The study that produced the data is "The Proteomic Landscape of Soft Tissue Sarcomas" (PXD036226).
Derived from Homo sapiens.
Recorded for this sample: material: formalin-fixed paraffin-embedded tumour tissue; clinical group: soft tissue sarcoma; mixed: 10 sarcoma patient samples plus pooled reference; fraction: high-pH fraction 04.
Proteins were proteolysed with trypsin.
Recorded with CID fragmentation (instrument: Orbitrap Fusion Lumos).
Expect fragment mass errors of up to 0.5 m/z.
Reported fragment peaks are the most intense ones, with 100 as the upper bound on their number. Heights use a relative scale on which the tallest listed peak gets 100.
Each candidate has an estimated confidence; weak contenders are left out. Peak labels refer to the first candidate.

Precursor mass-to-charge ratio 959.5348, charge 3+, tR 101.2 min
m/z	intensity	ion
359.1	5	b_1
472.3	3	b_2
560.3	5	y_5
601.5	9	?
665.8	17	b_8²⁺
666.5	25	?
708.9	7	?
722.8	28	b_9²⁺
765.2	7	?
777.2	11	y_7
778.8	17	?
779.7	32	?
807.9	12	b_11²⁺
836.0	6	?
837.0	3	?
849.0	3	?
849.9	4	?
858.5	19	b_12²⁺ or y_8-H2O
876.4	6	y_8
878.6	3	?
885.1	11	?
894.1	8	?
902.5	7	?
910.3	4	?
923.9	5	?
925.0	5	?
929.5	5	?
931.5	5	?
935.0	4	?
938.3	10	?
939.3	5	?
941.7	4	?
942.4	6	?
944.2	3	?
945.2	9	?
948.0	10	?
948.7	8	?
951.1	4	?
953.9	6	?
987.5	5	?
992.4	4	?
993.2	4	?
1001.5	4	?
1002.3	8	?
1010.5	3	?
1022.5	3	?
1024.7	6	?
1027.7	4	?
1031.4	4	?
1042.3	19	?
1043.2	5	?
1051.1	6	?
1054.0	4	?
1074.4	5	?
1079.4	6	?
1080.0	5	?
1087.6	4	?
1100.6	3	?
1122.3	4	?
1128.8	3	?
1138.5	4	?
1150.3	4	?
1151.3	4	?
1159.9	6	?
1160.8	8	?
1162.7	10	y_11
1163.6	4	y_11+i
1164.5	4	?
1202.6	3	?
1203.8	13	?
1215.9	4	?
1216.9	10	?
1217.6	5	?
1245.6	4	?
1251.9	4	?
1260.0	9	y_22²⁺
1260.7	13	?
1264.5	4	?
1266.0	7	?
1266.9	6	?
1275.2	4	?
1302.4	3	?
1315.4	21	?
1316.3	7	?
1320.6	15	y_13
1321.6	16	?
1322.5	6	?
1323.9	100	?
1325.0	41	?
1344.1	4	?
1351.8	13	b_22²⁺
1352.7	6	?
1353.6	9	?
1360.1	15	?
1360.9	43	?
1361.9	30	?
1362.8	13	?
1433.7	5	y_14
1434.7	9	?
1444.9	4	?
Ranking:
* [TMT6plex]-ELSGTIK[TMT6plex]E[Methyl]ILGTAQSVGC[Carbamidomethyl]NVDGR: medium, 65%
* [TMT6plex]-E[Methyl]LSGTIK[TMT6plex]EILGTAQSVGC[Carbamidomethyl]NVDGR: very low, 5%
Neutral mass: 2875.583 Da